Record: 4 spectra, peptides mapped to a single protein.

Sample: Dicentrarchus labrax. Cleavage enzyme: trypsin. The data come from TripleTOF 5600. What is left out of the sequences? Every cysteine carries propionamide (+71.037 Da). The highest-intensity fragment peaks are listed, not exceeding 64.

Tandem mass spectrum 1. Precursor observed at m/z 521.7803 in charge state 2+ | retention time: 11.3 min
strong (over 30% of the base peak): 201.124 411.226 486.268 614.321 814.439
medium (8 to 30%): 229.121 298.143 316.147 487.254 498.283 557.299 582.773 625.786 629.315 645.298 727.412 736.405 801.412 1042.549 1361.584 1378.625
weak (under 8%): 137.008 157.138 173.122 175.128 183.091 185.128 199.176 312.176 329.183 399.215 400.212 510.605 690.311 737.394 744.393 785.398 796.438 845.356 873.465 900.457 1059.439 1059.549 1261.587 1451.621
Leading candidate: DLSLQPVDR 99%
Explained peaks: 486.268 [y4], 814.439 [y7], 614.321 [y5], 201.124 [a2], 411.226 [b4-H2O], 1042.549 [prec], 727.412 [y6], 298.143 [b3-H2O], 229.121 [b2], 316.147 [b3], 557.299 [b5], 399.215 [y7-NH3++], 796.438 [y7-H2O], 329.183 [int. SLQ]

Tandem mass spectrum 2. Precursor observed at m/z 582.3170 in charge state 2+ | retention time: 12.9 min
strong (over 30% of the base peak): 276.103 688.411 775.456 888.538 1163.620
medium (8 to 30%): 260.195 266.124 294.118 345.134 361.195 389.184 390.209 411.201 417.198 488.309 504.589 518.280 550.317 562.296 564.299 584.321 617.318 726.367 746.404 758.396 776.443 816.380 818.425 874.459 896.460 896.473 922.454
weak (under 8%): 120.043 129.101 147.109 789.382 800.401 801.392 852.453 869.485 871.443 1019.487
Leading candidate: AGM(+15.99)ISTVEVLK 90%
Explained peaks: 775.456 [y7], 888.538 [y8], 276.103 [b3], 688.411 [y6], 550.317 [prec-CH4SO++], 260.195 [y2], 389.184 [b4], 488.309 [y4], 417.198 [int. STVE], 129.101 [y1-H2O]

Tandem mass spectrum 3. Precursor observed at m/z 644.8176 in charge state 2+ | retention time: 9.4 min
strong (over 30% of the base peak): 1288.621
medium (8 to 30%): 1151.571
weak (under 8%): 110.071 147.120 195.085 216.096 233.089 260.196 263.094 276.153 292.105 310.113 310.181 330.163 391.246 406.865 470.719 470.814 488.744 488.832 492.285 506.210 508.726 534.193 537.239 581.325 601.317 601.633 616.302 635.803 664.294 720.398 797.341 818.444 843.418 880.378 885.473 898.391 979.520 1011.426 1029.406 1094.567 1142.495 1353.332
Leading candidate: HGDSATLDTMLK 90%
Explained peaks: 1288.621 [prec], 1151.571 [y11], 635.803 [prec-H2O++], 898.391 [b9], 797.341 [b8], 195.085 [b2], 1142.495 [b11], 110.071 [Imm-H], 880.378 [b9-H2O], 979.520 [y9], 720.398 [y6], 260.196 [y2], 310.113 [b3], 330.163 [int. TLD], 664.294 [b7-H2O], 506.210 [b10-H2O++], 292.105 [b3-H2O], 492.285 [y4], 1011.426 [b10-H2O]

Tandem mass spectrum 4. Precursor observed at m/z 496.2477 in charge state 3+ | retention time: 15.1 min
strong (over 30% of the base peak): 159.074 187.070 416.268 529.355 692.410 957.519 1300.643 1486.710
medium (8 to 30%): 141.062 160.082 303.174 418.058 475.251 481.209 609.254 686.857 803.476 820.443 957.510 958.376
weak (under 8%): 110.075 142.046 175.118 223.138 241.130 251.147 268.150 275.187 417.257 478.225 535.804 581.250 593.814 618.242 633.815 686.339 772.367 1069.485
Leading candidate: DADDIHQYLLQR 99%
Explained peaks: 1300.643 [y10], 159.074 [a2], 1486.710 [prec], 692.410 [y5], 416.268 [y3], 529.355 [y4], 187.070 [b2], 957.519 [y7], 303.174 [y2], 958.376 [b8], 175.118 [y1], 251.147 [int. IH], 535.804 [y8++], 686.339 [y11++]

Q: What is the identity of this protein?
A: Aminopeptidase (npepps, A0A8C4HM82).

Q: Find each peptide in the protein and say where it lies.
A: DLSLQPVDR (614-622), AGMISTVEVLK (635-645), HGDSATLDTMLK (761-772), DADDIHQYLLQR (908-919).

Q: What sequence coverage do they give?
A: 5%, that is 44 of 924 residues.